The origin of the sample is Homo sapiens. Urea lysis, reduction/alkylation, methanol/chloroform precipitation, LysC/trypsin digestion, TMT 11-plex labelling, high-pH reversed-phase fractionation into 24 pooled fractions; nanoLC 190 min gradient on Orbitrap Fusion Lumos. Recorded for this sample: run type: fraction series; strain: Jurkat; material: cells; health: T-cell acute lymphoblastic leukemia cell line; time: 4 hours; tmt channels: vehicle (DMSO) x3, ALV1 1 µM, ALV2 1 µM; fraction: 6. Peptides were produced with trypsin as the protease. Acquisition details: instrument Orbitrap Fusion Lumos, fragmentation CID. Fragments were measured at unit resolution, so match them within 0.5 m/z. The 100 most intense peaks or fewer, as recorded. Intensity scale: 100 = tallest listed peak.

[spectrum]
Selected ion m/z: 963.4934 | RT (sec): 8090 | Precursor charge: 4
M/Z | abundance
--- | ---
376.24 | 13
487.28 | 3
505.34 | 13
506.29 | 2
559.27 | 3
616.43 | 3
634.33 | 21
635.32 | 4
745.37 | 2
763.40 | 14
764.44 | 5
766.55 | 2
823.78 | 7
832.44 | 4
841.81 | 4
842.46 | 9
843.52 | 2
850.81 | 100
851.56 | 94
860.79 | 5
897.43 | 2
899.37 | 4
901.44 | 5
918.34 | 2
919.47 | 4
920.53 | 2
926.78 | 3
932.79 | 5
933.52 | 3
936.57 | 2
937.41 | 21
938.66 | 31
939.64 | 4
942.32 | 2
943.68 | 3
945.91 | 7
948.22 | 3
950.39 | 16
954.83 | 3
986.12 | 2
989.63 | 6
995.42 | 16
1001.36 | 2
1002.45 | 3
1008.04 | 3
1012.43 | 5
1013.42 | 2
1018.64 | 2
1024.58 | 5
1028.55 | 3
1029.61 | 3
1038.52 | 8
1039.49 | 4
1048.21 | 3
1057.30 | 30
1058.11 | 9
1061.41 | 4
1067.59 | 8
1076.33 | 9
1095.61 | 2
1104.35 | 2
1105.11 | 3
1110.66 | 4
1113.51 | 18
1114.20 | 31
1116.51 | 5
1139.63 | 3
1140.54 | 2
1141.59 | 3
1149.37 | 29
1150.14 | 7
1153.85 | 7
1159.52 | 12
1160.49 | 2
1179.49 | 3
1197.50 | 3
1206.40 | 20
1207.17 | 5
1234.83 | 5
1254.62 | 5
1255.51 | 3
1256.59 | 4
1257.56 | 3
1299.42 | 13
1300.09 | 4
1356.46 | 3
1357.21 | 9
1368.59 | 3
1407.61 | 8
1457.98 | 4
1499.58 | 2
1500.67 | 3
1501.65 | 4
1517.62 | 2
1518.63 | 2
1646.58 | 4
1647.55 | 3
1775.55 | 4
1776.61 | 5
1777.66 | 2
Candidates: {"[TMT6plex]-QEELLGELDSK[TMT6plex]PDTVIANGEDTTSSEEEK[TMT6plex]": "99%"}
Elemental formula: C154[13C]12H271N36[15N]3O64
Calculated monoisotopic mass: 3849.9464 Da
Mass error: -0.5 ppm
Intensity explained: 46%
Backbone bonds with an ion: 18 of 28
Organism: Homo sapiens
Peaks accounted for:
m/z 376.24: y1
m/z 505.34: y2
m/z 506.29: y2 iso1
m/z 634.33: y3
m/z 635.32: y3 iso1
m/z 745.37: y4-H2O
m/z 763.40: y4
m/z 764.44: y4 iso1
m/z 832.44: y5-H2O
m/z 842.46: b5
m/z 843.52: b5 iso1
m/z 850.81: b11++
m/z 937.41: y6
m/z 1028.55: b7
m/z 1038.52: y7
m/z 1039.49: y7 iso1
m/z 1057.30: b15++
m/z 1076.33: y18++
m/z 1113.51: b16++
m/z 1139.63: y8
m/z 1140.54: y8 iso1
m/z 1141.59: b8
m/z 1149.37: b17++
m/z 1206.40: b18++
m/z 1234.83: b19++
m/z 1256.59: b9
m/z 1257.56: b9 iso1
m/z 1299.42: b20++
m/z 1407.61: b22++